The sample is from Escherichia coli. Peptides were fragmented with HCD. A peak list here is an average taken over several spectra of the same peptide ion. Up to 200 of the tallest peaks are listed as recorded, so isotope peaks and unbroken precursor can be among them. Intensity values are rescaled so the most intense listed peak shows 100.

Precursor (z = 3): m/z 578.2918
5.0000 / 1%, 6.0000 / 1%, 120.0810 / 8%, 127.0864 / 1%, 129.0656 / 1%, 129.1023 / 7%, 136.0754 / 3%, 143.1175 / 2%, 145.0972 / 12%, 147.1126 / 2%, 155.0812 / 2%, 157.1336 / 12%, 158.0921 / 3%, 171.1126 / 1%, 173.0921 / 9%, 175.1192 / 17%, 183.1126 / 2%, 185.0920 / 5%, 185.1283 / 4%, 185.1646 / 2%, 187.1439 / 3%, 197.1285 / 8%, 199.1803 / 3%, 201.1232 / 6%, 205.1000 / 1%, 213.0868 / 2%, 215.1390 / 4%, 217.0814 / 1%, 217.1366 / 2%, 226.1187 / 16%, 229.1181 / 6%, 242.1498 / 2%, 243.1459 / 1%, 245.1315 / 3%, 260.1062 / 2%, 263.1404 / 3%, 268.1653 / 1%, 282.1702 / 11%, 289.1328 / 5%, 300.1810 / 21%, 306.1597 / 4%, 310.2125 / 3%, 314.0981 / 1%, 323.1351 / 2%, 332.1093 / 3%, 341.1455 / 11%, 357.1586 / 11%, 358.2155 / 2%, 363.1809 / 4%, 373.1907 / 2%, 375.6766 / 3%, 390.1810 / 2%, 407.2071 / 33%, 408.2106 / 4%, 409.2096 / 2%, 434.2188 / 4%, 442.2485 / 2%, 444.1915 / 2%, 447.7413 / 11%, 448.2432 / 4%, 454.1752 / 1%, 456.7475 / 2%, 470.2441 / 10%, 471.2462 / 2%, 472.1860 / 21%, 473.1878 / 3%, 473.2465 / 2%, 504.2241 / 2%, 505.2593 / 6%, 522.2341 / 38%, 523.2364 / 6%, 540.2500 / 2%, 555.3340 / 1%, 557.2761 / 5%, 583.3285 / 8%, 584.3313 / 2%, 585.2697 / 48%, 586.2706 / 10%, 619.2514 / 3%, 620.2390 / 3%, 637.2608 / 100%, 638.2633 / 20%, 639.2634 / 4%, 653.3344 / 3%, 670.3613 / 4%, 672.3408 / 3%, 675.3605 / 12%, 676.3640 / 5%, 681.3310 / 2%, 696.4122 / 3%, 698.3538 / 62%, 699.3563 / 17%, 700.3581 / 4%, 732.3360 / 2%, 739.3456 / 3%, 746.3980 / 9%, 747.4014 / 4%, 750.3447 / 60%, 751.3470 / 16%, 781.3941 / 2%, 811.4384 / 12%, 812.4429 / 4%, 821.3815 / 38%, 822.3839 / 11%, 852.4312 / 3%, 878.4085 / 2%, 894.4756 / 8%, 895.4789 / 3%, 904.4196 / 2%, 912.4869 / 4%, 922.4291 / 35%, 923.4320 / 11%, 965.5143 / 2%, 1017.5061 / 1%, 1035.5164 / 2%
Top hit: DPQMLLITAIDDTMR (confident, 99%)
Modifications: none | Chemical formula: C73H125N19O25S2 | Intensity explained: 83% | Organism: Escherichia coli | Stretches of unproven order: D1-P2
Assignments: 145.0972 (TA-28 internal), 155.0812 (TA-18 internal), 157.1336 (AI-28 internal), 158.0921 (y1-17), 173.0921 (TA internal), 175.1192 (y1), 185.0920 (a2), 185.1283 (AI internal), 187.1439 (IT-28 internal), 197.1285 (IT-18 internal), 201.1232 (ID-28 internal), 213.0868 (b2), 215.1390 (IT internal), 217.0814 (DT internal), 217.1366 (ML-28 internal), 226.1187 (PQ internal), 229.1181 (ID internal), 245.1315 (ML internal), 260.1062 (QM internal), 289.1328 (y2-17), 306.1597 (y2), 314.0981 (DDT-18 internal), 323.1351 (b3-18), 332.1093 (DDT internal), 341.1455 (b3), 357.1586 (PQM internal), 358.2155 (MLL internal), 373.1907 (QML internal), 375.6766 (y6^2+), 390.1810 (y3-17), 407.2071 (y3), 408.2106 (y3 13C), 409.2096 (y3 13C2), 444.1915 (a4), 454.1752 (b4-18), 470.2441 (PQML internal), 471.2462 (PQML internal 13C), 472.1860 (b4), 473.1878 (b4 13C), 504.2241 (y4-18), 522.2341 (y4), 523.2364 (y4 13C), 557.2761 (a5), 583.3285 (PQMLL internal), 584.3313 (PQMLL internal 13C), 585.2697 (b5), 586.2706 (b5 13C), 619.2514 (y5-18), 620.2390 (y5-17), 637.2608 (y5), 638.2633 (y5 13C), 639.2634 (y5 13C2), 670.3613 (a6), 681.3310 (b6-17), 696.4122 (PQMLLI internal), 698.3538 (b6), 699.3563 (b6 13C), 700.3581 (b6 13C2), 732.3360 (y6-18), 750.3447 (y6), 751.3470 (y6 13C), 811.4384 (b7), 812.4429 (b7 13C), 821.3815 (y7), 822.3839 (y7 13C), 894.4756 (b8-18), 895.4789 (b8-18 13C), 904.4196 (y8-18), 912.4869 (b8), 922.4291 (y8), 923.4320 (y8 13C), 965.5143 (b9-18), 1017.5061 (y9-18), 1035.5164 (y9)